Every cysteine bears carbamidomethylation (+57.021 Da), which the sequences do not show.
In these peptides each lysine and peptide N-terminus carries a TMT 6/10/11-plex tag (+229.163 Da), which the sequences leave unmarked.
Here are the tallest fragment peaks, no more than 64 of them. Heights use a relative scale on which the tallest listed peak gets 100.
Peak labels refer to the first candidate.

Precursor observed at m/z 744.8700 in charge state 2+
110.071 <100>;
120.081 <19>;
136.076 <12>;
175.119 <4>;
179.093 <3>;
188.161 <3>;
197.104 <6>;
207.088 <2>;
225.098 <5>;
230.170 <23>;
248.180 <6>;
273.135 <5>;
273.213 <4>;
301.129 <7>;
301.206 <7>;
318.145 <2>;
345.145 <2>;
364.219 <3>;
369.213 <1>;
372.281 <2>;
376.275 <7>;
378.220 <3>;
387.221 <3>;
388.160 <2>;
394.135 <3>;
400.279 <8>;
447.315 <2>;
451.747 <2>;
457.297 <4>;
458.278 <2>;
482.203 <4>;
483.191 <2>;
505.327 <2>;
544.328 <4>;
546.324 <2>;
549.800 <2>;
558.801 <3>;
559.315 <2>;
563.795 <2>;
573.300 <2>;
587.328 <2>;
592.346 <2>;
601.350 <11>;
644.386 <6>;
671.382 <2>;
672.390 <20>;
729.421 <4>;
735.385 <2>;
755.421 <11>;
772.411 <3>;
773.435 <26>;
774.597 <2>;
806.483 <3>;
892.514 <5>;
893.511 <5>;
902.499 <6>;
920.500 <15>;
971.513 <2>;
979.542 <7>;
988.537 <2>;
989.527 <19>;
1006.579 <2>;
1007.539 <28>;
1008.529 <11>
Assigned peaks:
110.071  H immonium
1007.539  b(9)
773.435  b(7)
230.170  intact tag
672.390  b(6)
120.081  F immonium
989.527  b(9)-H2O
920.500  b(8)
136.076  Y immonium
755.421  b(7)-H2O
601.350  b(5)
400.279  b(2)
979.542  a(9)
301.129  internal-HY
301.206  b(1)
902.499  b(8)-H2O
197.104  internal-SH-CO
225.098  internal-SH
273.135  internal-HY-CO
482.203  y(3)
273.213  a(1)
544.328  b(4)
457.297  b(3)
563.795  b(10)-H2O^2+
388.160  internal-SHY
345.145  y(2)
207.088  internal-SH-H2O
372.281  a(2)
Candidate sequences:
- AVGSGATFSHYY	99%
PTMs: only the fixed ones
Explained intensity: 77%
Cleavages seen: 10 of 11
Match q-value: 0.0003
Cleavage: one end was not made by the enzyme

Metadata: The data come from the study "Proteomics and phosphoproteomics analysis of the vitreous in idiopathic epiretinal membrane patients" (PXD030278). Sample source (organism): Homo sapiens. Sample details: material: vitreous humor. Enzymatic digestion was performed using trypsin. Acquisition details: instrument Orbitrap Exploris 480, fragmentation HCD.